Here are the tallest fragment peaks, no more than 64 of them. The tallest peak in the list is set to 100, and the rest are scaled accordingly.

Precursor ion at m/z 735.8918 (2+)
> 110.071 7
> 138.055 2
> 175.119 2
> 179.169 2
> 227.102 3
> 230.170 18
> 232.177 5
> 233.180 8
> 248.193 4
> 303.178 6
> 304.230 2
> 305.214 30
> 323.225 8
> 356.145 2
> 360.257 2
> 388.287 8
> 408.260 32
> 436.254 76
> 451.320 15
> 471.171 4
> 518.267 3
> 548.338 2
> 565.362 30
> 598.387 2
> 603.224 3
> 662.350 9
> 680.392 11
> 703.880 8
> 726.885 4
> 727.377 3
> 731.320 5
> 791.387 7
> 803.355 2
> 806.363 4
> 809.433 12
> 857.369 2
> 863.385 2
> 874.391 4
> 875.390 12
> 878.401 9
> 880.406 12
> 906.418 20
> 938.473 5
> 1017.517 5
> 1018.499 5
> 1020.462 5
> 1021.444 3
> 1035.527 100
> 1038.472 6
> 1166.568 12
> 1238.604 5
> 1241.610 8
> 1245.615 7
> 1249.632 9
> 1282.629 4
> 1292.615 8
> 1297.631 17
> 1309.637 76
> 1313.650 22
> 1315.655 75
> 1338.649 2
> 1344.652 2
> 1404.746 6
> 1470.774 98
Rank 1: (tmtpro)-MPEEDNK(tmtpro) 99%
Chemical formula: C50[13C]14H105N11[15N]4O21S; Mass error: +0.6 ppm; Cleavages seen: 6 of 6; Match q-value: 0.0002; Neutral mass: 1469.769 Da
Fragment assignments: 1035.527 is y(6), 1470.774 is prec, 436.254 is b(1), 408.260 is a(1), 565.362 is y(2), 305.214 is tag ion, 906.418 is b(5), 451.320 is y(1), 809.433 is y(4), 680.392 is y(3), 662.350 is b(3), 791.387 is b(4), 938.473 is y(5), 1018.499 is y(6)-17, 1020.462 is b(6), 1017.517 is y(6)-18, 471.171 is int(PEED), 726.885 is prec-18^2, 727.377 is prec-17^2, 518.267 is y(6)^2, 356.145 is int(PEE), 548.338 is y(2)-17

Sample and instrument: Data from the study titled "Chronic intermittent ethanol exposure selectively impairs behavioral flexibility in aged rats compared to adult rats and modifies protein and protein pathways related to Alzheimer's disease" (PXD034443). The sample was sourced from Rattus norvegicus. Proteins were proteolysed with trypsin. The data come from Q Exactive HF.